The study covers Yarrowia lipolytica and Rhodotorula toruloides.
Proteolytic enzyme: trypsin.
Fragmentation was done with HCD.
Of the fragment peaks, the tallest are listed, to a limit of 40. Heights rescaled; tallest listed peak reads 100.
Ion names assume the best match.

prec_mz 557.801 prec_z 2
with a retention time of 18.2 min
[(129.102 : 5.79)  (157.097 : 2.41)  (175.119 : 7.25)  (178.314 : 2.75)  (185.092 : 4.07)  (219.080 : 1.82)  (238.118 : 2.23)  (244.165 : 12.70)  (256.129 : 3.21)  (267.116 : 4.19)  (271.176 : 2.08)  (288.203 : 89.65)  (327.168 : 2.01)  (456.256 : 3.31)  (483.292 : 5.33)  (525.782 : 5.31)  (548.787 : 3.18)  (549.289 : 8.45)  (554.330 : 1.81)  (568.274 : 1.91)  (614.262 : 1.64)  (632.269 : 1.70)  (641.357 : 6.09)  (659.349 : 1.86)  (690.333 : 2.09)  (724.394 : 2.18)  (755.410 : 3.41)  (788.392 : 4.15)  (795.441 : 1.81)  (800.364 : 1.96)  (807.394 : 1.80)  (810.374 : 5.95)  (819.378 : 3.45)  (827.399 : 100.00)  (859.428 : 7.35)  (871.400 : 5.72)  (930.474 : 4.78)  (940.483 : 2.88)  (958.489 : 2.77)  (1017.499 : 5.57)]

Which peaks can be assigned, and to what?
{"175.12": "y1", "288.20": "y2", "659.35": "y7", "788.39": "y8", "859.43": "y9", "958.49": "y10", "456.26": "b4", "827.40": "b9", "940.48": "b10", "271.18": "y2-NH3", "810.37": "b9-NH3", "549.29": "p-NH3++"}

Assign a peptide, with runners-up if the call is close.
RVAEGGAADIR
Reliability: almost certain, 99%

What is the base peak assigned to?
The peak at m/z 827.399 is b9: the first 9 residues (RVAEGGAAD), charge 1+.

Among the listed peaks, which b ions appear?
b4, b9 and b10.

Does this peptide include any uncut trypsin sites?
Total missed: 1 (after R1).